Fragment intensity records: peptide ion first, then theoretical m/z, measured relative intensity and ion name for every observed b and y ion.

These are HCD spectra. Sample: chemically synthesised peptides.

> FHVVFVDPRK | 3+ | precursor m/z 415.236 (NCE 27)
- 147.113 20 <y1>
- 200.637 760 <y3^2+>
- 258.150 30 <y4^2+>
- 285.135 310 <b2>
- 303.214 20 <y2>
- 307.685 30 <y5^2+>
- 381.219 100 <y6^2+>
- 384.203 260 <b3>
- 400.267 1000 <y3>
- 430.753 50 <y7^2+>
- 480.287 90 <y8^2+>
- 483.271 250 <b4>
- 515.294 100 <y4>
- 548.817 30 <y9^2+>
- 614.362 50 <y5>
- 630.340 210 <b5>
- 729.408 30 <b6>
- 761.430 70 <y6>
- 844.435 30 <b7>
- 860.499 20 <y7>

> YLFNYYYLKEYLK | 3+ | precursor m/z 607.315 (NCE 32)
- 147.113 810 <y1>
- 260.197 350 <y2>
- 277.155 610 <b2>
- 423.260 280 <y3>
- 552.303 450 <y4>
- 641.840 520 <y9^2+>
- 680.398 340 <y5>
- 698.861 550 <y10^2+>
- 772.395 1000 <y11^2+>
- 793.482 650 <y6>
- 956.545 750 <y7>
- 1119.609 640 <y8>
- 1282.672 260 <y9>
- 1397.678 220 <b10>

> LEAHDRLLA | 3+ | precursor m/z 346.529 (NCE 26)
- 203.139 80 <y2>
- 226.119 20 <b4^2+>
- 243.134 60 <b2>
- 361.683 380 <b6^2+>
- 362.709 1000 <y6^2+>
- 398.227 420 <y7^2+>
- 418.225 320 <b7^2+>
- 462.749 540 <y8^2+>
- 472.324 100 <y4>
- 474.767 20 <b8^2+>
- 587.351 410 <y5>
- 722.358 100 <b6>
- 724.410 150 <y6>
- 795.447 10 <y7>
- 835.442 30 <b7>

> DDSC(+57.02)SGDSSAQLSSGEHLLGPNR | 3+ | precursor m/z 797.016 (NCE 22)
- 231.061 110 <b2>
- 318.093 90 <b3>
- 443.236 40 <y4>
- 478.124 100 <b4>
- 496.767 30 <y9^2+>
- 540.283 20 <y10^2+>
- 556.320 10 <y5>
- 565.156 90 <b5>
- 583.799 110 <y11^2+>
- 622.177 20 <b6>
- 640.341 80 <y12^2+>
- 704.371 60 <y13^2+>
- 737.204 50 <b7>
- 739.889 120 <y14^2+>
- 783.405 170 <y15^2+>
- 824.236 20 <b8>
- 826.921 310 <y16^2+>
- 884.435 180 <y17^2+>
- 912.945 730 <y18^2+>
- 956.461 1000 <y19^2+>
- 1036.477 220 <y20^2+>
- 1079.993 120 <y21^2+>
- 1110.364 20 <b11>
- 1223.448 10 <b12>